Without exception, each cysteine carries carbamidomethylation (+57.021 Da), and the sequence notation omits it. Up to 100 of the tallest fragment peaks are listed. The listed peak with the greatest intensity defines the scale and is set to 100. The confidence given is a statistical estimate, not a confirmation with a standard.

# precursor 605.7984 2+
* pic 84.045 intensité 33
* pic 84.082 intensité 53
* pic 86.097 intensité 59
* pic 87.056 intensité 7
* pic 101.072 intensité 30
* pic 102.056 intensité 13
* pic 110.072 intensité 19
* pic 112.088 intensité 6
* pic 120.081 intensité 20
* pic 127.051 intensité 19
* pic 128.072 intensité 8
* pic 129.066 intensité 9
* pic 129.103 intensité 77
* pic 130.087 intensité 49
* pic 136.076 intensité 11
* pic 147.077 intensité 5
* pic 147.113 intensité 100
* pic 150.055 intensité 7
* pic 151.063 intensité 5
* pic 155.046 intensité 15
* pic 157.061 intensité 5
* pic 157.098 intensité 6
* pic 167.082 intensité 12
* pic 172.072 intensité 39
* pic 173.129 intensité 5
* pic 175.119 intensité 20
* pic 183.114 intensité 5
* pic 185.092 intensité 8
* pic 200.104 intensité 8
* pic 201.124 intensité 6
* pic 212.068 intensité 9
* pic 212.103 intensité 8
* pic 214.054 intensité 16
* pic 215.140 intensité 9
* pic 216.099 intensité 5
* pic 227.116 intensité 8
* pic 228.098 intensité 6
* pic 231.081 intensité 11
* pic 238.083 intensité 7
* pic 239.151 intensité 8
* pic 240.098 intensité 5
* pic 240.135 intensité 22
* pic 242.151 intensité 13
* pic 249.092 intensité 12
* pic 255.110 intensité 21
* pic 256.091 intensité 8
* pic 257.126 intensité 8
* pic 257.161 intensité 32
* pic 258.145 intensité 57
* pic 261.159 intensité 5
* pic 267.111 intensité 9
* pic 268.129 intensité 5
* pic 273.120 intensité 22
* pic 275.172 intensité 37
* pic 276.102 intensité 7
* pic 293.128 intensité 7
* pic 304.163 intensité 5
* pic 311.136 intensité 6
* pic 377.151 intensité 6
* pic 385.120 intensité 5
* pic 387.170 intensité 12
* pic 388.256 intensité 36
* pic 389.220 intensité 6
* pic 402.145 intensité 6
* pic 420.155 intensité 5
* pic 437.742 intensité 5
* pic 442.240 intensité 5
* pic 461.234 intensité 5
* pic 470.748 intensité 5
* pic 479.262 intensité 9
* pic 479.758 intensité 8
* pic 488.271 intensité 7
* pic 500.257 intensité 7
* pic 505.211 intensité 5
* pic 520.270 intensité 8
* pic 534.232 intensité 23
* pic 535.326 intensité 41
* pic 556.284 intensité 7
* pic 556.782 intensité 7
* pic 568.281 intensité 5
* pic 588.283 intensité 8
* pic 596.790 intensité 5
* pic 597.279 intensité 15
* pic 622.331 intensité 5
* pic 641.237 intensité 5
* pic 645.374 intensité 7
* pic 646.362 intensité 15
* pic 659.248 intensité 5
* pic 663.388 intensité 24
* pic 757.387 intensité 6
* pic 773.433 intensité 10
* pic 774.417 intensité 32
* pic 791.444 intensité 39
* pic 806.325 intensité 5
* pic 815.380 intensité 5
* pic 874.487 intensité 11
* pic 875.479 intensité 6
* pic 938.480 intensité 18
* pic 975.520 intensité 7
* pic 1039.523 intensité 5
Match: GNTM[+15.9949]QQFLQK (0.99)
Modified residues: oxidation on M4
Monoisotopic mass: 1209.5812 Da
Precursor mass error: +0.9 ppm
Source protein: Protein FAM50A (FAM50A, Q14320)
Residues: 220-229
Precursor neutral mass: 1209.582 Da
Interpreted peaks: [(147.113, "y1"), (275.172, "y2"), (388.256, "y3"), (535.326, "y4"), (663.388, "y5"), (791.444, "y6"), (938.480, "y7"), (1039.523, "y8"), (520.270, "y8++"), (172.072, "b2"), (273.120, "b3"), (420.155, "b4"), (129.103, "y1-H2O"), (130.087, "y1-NH3"), (257.161, "y2-H2O"), (258.145, "y2-NH3"), (646.362, "y5-NH3"), (774.417, "y6-NH3"), (874.487, "y7-CH4SO"), (461.234, "y7-NH3++"), (488.271, "y8-CH4SO++"), (568.281, "y9-H2O++"), (155.046, "b2-NH3"), (255.110, "b3-H2O"), (256.091, "b3-NH3"), (402.145, "b4-H2O"), (659.248, "b6-NH3"), (596.790, "p-H2O++"), (216.099, "internal-NT"), (231.081, "internal-TM[+15.9949]-H2O"), (242.151, "internal-LQ"), (249.092, "internal-TM[+15.9949]"), (257.126, "internal-QQ"), (261.159, "internal-FL"), (276.102, "internal-M[+15.9949]Q"), (377.151, "internal-TM[+15.9949]Q"), (389.220, "internal-QFL"), (505.211, "internal-TM[+15.9949]QQ"), (84.045, "immonium Q-NH3"), (84.082, "immonium K-NH3"), (86.097, "immonium L/I"), (87.056, "immonium N"), (101.072, "immonium Q"), (120.081, "immonium F")]

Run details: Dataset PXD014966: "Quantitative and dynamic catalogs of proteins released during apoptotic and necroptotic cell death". Derived from Homo sapiens. Urea denaturation and sonication, DTT reduction, iodoacetamide alkylation, LysC/trypsin overnight digestion, C18 StageTip cleanup; label-free LC-MS/MS on Orbitrap instruments. Recorded for this sample: time: 7 h; method: label-free. The digest was prepared with trypsin. The experiment used HCD for fragmentation.